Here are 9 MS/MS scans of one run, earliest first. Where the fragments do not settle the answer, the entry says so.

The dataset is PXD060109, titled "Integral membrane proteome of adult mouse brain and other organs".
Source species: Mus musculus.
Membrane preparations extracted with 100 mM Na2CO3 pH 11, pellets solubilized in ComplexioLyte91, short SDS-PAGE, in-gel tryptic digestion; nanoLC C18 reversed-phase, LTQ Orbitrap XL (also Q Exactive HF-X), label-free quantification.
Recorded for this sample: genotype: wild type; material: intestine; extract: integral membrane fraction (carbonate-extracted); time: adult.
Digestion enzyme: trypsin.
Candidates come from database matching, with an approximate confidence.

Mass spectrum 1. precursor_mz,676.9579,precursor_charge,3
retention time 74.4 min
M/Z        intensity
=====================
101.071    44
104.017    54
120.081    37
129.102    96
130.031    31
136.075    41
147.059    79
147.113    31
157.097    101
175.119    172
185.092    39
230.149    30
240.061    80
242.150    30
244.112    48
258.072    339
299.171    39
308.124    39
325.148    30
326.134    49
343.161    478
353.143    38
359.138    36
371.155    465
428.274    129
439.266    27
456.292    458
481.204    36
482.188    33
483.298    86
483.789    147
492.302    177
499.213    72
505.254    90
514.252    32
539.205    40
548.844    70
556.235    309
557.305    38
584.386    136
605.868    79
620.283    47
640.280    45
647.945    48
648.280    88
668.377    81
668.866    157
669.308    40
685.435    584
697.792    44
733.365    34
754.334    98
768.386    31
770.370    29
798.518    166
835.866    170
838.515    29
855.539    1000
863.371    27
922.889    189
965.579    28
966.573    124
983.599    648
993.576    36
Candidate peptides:
* SPC[+71.0371]YIDRDC[+57.0215]DLDVAC[+57.0215]R (40%)
* other (60%)
Fragment annotation: 175.119: y(1) +R, 505.254: y(4) +VAC[+57.0215], 620.283: y(5) +D, 733.365: y(6) +L, 640.280: y(10)^2, 697.792: y(11)^2 +D, 754.334: y(12)^2 +I, 835.866: y(13)^2 +Y, 922.889: y(14)^2 +C[+71.0371], 647.945: y(15)^3 +P, 185.092: b(2) +SP, 359.138: b(3) +C[+71.0371], 157.097: a(2), 136.075: Imm-Y, 648.280: y(15)^3 iso1

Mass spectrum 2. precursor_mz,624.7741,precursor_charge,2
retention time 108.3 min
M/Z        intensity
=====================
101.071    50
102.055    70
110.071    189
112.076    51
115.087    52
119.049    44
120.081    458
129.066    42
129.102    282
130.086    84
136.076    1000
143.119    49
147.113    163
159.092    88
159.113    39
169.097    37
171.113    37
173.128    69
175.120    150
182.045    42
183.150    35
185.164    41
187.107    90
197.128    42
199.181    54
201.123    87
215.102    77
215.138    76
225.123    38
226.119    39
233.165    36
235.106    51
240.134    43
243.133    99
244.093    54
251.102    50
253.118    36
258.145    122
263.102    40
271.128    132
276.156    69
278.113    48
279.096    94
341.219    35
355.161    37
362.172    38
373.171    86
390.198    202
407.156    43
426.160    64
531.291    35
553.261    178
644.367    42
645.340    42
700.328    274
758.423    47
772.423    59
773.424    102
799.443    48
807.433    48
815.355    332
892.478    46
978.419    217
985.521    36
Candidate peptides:
* [+27.9949]-EIYDFYNEK (85%)
* other (15%)
Fragment annotation: 147.113: y(1) +K, 276.156: y(2) +E, 390.198: y(3) +N, 553.261: y(4) +Y, 700.328: y(5) +F, 815.355: y(6) +D, 978.419: y(7) +Y, 271.128: b(2) +[+27.9949]-EI, 129.102: y(1)-H2O, 130.086: y(1)-NH3, 258.145: y(2)-H2O, 373.171: y(3)-NH3, 253.118: b(2)-H2O, 243.133: a(2), 235.106: DF-CO internal, 244.093: NE internal, 251.102: YD-CO internal, 263.102: DF internal, 278.113: YN internal, 279.096: YD internal, 407.156: YNE internal, 102.055: Imm-E, 120.081: Imm-F, 136.076: Imm-Y

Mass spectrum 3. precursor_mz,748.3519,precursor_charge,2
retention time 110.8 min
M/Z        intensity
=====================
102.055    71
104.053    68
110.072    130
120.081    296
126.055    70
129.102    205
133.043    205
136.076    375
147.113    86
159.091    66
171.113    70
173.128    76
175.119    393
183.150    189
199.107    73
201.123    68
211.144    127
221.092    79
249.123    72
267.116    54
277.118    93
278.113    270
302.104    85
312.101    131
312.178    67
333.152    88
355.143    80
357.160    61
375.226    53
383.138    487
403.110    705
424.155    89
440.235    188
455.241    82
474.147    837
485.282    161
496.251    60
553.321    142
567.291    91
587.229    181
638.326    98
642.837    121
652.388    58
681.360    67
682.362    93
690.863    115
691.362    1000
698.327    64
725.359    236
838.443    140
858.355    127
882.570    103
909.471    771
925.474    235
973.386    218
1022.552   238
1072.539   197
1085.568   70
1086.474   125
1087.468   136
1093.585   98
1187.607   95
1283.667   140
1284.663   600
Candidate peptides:
* C[+39.9949]VC[+57.0215]ALC[+57.0215]PVLGAHR (75%)
* other (25%)
Fragment annotation: 175.119: y(1) +R, 312.178: y(2) +H, 440.235: y(4) +GA, 553.321: y(5) +L, 652.388: y(6) +V, 375.226: y(7)^2 +P, 909.471: y(8) +C[+57.0215], 455.241: y(8)^2, 1022.552: y(9) +L, 1093.585: y(10) +A, 403.110: b(3) +C[+39.9949]VC[+57.0215], 474.147: b(4) +A, 587.229: b(5) +L, 357.160: C[+57.0215]PV internal, 110.072: Imm-H, 133.043: Imm-C(cam)

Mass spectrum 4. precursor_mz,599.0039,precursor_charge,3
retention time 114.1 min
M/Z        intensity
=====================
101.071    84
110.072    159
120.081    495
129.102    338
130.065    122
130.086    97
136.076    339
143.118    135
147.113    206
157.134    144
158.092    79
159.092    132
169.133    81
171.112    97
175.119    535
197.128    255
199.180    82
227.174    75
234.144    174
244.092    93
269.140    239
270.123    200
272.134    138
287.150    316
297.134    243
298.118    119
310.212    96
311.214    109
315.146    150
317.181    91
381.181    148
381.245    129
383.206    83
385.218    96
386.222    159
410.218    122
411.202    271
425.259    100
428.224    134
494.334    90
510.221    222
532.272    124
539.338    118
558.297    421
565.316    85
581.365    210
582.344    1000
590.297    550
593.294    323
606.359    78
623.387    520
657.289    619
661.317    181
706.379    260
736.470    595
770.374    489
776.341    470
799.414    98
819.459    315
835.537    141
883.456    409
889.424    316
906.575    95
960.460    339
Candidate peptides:
* KNPLGLIVALDEN[+0.9840]QAAK (75%)
* KNPLGLIVALDENQ[+0.9840]AAK (25%)
The doubt is over which residue is modified.
Fragment annotation (first sequence): 147.113: y(1) +K, 532.272: y(5), 661.317: y(6) +E, 776.341: y(7) +D, 889.424: y(8) +L, 960.460: y(9) +A, 623.387: b(6), 736.470: b(7) +I, 835.537: b(8) +V, 906.575: b(9) +A, 129.102: y(1)-H2O, 130.086: y(1)-NH3, 606.359: b(6)-NH3, 494.334: PLGLI internal, 101.071: Imm-Q

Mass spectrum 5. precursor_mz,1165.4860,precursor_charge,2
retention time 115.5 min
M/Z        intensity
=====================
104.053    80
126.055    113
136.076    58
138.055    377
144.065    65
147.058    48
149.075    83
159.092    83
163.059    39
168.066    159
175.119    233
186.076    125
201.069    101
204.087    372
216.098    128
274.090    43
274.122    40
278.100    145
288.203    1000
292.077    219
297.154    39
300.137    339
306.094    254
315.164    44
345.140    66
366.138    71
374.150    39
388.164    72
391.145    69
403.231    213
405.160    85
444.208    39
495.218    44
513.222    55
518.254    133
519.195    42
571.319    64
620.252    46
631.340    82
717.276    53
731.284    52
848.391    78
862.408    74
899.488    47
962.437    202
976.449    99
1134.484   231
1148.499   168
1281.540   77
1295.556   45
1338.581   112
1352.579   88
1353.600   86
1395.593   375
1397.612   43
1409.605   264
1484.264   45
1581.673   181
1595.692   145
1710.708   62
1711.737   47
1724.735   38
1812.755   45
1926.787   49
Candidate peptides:
* MC[+71.0371]VNTEWGGFGDNGC[+57.0215]IDDIR (75%)
* other (25%)
Fragment annotation: 175.119: y(1) +R, 288.203: y(2) +I, 403.231: y(3) +D, 518.254: y(4) +D, 631.340: y(5) +I, 848.391: y(7) +GC[+57.0215], 962.437: y(8) +N, 1134.484: y(10) +GD, 1281.540: y(11) +F, 1338.581: y(12) +G, 1395.593: y(13) +G, 1581.673: y(14) +W, 1710.708: y(15) +E, 306.094: b(2) +MC[+71.0371], 405.160: b(3) +V, 620.252: b(5) +NT, 731.284: b(6)-H2O, 278.100: a(2), 216.098: NT internal, 274.122: C[+71.0371]V internal, 297.154: VNT-H2O internal, 315.164: VNT internal, 345.140: NTE internal, 388.164: C[+71.0371]VN internal, 444.208: VNTE internal, 104.053: Imm-M, 159.092: Imm-W

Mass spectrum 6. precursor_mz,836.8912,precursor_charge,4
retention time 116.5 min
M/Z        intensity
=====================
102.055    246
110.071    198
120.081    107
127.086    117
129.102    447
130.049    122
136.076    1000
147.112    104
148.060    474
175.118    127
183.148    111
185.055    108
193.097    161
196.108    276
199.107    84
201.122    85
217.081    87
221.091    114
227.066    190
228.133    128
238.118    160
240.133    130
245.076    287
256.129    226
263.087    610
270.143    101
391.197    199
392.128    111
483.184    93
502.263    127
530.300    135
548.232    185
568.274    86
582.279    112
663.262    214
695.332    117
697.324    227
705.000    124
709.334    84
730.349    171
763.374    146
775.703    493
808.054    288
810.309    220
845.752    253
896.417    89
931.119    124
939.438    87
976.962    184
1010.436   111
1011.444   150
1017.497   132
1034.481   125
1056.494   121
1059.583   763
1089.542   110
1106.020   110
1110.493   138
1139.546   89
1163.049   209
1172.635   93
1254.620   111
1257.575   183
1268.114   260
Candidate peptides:
* TK[+27.9949]PFPWGDGNHTLFHNPHVNPLPTGYEDE (15%)
* [+27.9949]-TKPFPWGDGNHTLFHNPHVNPLPTGYEDE (15%)
* T[+27.9949]KPFPWGDGNHTLFHNPHVNPLPTGYEDE (10%)
* other (60%)
The doubt is over which residue is modified.
Fragment annotation (first sequence): 148.060: y(1) +E, 263.087: y(2) +D, 392.128: y(3) +E, 810.309: y(7), 502.263: b(4), 939.438: b(16)^2, 1056.494: b(18)^2 +PH, 1106.020: b(19)^2 +V, 1163.049: b(20)^2 +N, 775.703: b(20)^3, 808.054: b(21)^3 +P, 1268.114: b(22)^2 +L, 845.752: b(22)^3, 130.049: y(1)-H2O, 245.076: y(2)-H2O, 240.133: b(2)-H2O, 1110.493: b(10)-H2O, 193.097: GY-CO internal, 199.107: PT internal, 221.091: GY internal, 238.118: PTG-H2O internal, 256.129: PTG internal, 548.232: PTGYE internal, 663.262: PTGYED internal, 102.055: Imm-E, 110.071: Imm-H, 120.081: Imm-F, 136.076: Imm-Y

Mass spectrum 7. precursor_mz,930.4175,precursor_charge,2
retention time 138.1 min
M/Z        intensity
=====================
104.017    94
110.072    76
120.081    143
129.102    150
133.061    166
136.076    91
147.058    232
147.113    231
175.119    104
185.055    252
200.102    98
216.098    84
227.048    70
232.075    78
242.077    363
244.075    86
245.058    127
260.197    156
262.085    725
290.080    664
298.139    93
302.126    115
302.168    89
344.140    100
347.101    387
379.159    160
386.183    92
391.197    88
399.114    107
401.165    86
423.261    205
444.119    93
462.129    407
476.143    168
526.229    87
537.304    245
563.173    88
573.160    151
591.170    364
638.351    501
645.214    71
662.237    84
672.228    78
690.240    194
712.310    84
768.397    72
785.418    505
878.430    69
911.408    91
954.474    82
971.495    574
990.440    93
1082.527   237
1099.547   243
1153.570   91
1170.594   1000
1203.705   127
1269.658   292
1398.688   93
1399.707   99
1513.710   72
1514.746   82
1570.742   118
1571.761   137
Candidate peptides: no reliable match

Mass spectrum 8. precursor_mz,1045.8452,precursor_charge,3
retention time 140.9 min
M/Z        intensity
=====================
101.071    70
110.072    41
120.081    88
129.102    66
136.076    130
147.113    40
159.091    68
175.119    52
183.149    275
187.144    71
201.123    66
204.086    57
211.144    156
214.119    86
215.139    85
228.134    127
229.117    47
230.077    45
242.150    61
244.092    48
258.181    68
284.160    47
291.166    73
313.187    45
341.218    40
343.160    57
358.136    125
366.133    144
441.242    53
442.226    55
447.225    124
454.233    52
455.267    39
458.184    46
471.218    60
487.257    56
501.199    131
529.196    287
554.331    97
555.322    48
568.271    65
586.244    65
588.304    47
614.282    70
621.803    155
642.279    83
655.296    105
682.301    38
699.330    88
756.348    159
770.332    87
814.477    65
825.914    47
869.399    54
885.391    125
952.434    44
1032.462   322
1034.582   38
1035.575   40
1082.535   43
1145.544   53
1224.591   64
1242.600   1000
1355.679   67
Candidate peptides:
* TLC[+47.9847]YIQVNVIDINDQIPIFETSNYGSK (90%)
Fragment annotation: 147.113: y(1) +K, 291.166: y(3) +GS, 454.233: y(4) +Y, 568.271: y(5) +N, 655.296: y(6) +S, 756.348: y(7) +T, 885.391: y(8) +E, 1032.462: y(9) +F, 1145.544: y(10) +I, 1242.600: y(11) +P, 621.803: y(11)^2, 1355.679: y(12) +I, 215.139: b(2) +TL, 366.133: b(3) +C[+47.9847], 529.196: b(4) +Y, 642.279: b(5) +I, 770.332: b(6) +Q, 869.399: b(7) +V, 129.102: y(1)-H2O, 1224.591: y(11)-H2O, 187.144: a(2), 501.199: a(4), 614.282: a(5), 183.149: IP-CO internal, 201.123: ID-CO internal, 211.144: IP internal, 214.119: VN internal, 228.134: QV internal, 229.117: ID internal, 230.077: ND internal, 242.150: IQ internal, 244.092: DQ internal, 313.187: VNV internal, 341.218: IQV internal, 343.160: DIN internal, 358.136: NDQ internal, 441.242: QVNV internal, 442.226: NVID internal, 458.184: DIND internal, 471.218: INDQ internal, 487.257: PIFE internal, 588.304: PIFET internal, 101.071: Imm-Q, 120.081: Imm-F, 136.076: Imm-Y

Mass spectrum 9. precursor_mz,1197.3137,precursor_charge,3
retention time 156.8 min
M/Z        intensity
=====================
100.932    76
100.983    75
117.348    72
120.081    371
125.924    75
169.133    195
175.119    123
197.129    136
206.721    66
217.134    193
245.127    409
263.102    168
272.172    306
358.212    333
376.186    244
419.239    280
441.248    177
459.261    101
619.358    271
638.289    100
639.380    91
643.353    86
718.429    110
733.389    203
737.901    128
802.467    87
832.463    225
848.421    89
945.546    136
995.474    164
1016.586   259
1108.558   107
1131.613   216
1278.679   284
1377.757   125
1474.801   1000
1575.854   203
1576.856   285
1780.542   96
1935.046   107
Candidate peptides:
* FDIFDPLFLSVTLFPFLTPVFDALNVSLFPR as its M+2 isotope (99%)
Fragment annotation: 175.119: y(1) +R, 272.172: y(2) +P, 419.239: y(3) +F, 619.358: y(5) +SL, 718.429: y(6) +V, 832.463: y(7) +N, 945.546: y(8) +L, 1016.586: y(9) +A, 1131.613: y(10) +D, 1278.679: y(11) +F, 1377.757: y(12) +V, 1474.801: y(13) +P, 737.901: y(13)^2, 1575.854: y(14) +T, 263.102: b(2) +FD, 376.186: b(3) +I, 638.289: b(5) +FD, 848.421: b(7) +PL, 995.474: b(8) +F, 1108.558: b(9) +L, 169.133: PV-CO internal, 197.129: PV internal, 217.134: FP-CO internal, 245.127: FP internal, 358.212: PLF internal, 459.261: TLFP internal, 120.081: Imm-F, 1576.856: y(14) iso1